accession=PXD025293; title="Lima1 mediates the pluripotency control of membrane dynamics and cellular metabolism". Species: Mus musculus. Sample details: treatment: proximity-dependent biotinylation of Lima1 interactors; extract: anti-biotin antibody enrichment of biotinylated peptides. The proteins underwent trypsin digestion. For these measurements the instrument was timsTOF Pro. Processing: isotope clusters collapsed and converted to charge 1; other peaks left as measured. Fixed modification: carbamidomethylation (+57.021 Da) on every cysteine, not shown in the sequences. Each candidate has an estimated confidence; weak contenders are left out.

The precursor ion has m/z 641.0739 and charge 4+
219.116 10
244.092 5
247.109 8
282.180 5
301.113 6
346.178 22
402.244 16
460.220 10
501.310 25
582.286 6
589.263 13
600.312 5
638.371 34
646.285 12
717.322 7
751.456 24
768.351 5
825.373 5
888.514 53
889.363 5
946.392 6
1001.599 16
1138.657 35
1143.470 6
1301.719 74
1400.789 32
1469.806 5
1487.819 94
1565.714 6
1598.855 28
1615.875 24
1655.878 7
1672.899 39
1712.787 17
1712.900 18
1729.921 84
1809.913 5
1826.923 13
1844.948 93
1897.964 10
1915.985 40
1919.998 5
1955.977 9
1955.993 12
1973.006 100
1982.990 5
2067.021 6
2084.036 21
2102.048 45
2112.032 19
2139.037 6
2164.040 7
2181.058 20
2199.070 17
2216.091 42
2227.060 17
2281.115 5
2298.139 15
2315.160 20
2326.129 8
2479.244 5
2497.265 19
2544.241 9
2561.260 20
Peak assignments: 1973.006 y19, 1487.819 y13, 1844.948 y17, 1729.921 y16, 1301.719 y11, 888.514 y8, 2102.048 y20, 2216.091 y21, 1915.985 y18, 1672.899 y15, 1138.657 y10, 638.371 y6, 1400.789 y12, 1598.855 y14-NH3, 501.310 y5, 1615.875 y14, 751.456 y7, 346.178 b3, 2084.036 y20-H2O, 2315.160 y22, 2561.260 parent, 1712.900 y16-NH3, 2199.070 y21-NH3, 402.244 y4, 1001.599 y9, 2298.139 y22-NH3, 1826.923 y17-H2O, 589.263 b5, 646.285 b6, 1897.964 y18-H2O, 219.116 a2, 460.220 b4, 1955.977 y19-NH3, 247.109 b2, 717.322 b7, 1655.878 y15-NH3, 946.392 b10, 301.113 int. NEG, 582.286 b6-CH4SO, 1143.470 b12-H2O, 244.092 int. NE, 825.373 b9-CH4SO, 889.363 b9, 1469.806 y13-H2O, 768.351 b8-CH4SO, 282.180 b3-CH4SO
Candidate peptides: {"M(+15.99)VVNEGADGGQSVYHIHLHVLGGR": "very strong"}
Mods: oxidation on M1 | Monoisotopic mass: 2560.2605 Da | Mass error: +2.3 ppm | Cleavages seen: 19 of 23 | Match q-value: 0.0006 | Organism: Mus musculus | Measured neutral mass: 2560.266 Da | Order taken from the database: M1-V2, L21-R24